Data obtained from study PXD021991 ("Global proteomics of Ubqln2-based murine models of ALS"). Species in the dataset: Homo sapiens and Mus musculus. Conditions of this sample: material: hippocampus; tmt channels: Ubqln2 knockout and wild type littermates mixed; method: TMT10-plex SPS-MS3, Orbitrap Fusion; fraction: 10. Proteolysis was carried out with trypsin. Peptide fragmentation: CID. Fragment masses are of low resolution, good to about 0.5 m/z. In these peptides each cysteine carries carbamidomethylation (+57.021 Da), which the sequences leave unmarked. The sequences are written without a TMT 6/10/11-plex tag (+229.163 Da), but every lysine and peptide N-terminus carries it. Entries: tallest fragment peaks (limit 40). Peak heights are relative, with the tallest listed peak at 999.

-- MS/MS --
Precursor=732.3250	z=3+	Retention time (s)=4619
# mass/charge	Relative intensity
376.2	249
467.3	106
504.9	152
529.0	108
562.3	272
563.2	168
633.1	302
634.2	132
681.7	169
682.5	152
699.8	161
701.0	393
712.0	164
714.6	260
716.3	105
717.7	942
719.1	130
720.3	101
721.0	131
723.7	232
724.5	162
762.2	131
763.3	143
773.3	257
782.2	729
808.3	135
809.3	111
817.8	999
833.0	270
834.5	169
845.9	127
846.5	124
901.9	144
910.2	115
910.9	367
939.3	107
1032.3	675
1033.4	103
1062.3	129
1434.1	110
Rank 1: LWTSDTQGDEAEAGEGGEN (90%)
Mods: only the fixed ones | Theoretical neutral mass: 2193.9501 Da | Error: +1.4 ppm | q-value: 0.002 | Precursor neutral mass: 2193.953 Da | Specificity: one end was not made by the enzyme | Order not shown by the fragments: L1-T6, Q7-E10, G17-E18
Annotation: b13²⁺ (817.8), b11²⁺ (717.7), b12²⁺ (782.2), b18²⁺ (1032.3), y7 (633.1), y6 (562.3), y4 (376.2), b10²⁺ (681.7), y5 (504.9), b13-H2O²⁺ (808.3), y7 13C (634.2), y8 (762.2), b14²⁺ (845.9), b15²⁺ (910.2), b16²⁺ (939.3), b6²⁺ (467.3)